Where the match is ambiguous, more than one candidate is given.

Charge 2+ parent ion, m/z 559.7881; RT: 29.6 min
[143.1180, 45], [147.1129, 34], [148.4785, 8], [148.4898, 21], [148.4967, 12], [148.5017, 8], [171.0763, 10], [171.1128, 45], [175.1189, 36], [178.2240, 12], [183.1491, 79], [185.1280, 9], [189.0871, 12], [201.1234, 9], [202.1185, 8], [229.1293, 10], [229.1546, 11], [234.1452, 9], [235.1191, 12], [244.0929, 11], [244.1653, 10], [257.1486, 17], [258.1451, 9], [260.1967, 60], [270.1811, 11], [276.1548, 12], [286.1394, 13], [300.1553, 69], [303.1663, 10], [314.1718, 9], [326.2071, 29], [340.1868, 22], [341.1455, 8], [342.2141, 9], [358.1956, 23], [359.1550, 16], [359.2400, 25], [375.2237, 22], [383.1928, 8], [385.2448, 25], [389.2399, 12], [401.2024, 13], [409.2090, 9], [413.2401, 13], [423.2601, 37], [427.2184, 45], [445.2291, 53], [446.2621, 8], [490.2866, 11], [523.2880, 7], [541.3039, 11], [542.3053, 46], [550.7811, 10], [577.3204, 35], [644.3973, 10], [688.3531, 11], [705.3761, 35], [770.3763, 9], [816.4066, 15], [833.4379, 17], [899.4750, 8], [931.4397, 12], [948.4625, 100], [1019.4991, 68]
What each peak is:
* 143.1180 = a2
* 147.1129 = y1
* 171.1128 = b2
* 258.1451 = a3
* 276.1548 = y2
* 286.1394 = b3
* 389.2399 = y3
* 490.2866 = y4
* 550.7811 = p-H2O 2+
* 577.3204 = y5
* 688.3531 = y6-NH3
* 705.3761 = y6
* 816.4066 = y7-NH3
* 833.4379 = y7
* 931.4397 = y8-NH3
* 948.4625 = y8
* 1019.4991 = y9
First choice: VADQQSTLEK
Confidence: 0.99
Modified residues: none; Monoisotopic mass: 1117.5615 Da; Intensity explained: 34%; Backbone bonds with an ion: 9 of 9; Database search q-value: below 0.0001; Observed mass: 1117.562 Da; Residues whose order the peaks leave open: none

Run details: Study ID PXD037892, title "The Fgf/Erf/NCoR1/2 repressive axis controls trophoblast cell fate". Biological source: Mus musculus. Experimental condition: strain: TSGFP trophoblast stem cell line; material: trophoblast stem cells; genotype: Tbl1x-3xFlag overexpression; treatment: PD0325901; dose: 3 µM; extract: anti-FLAG co-immunoprecipitation of nuclear extract, on-bead digest; method: Orbitrap Fusion Lumos. For digestion, trypsin was used. Ion dissociation was performed by HCD.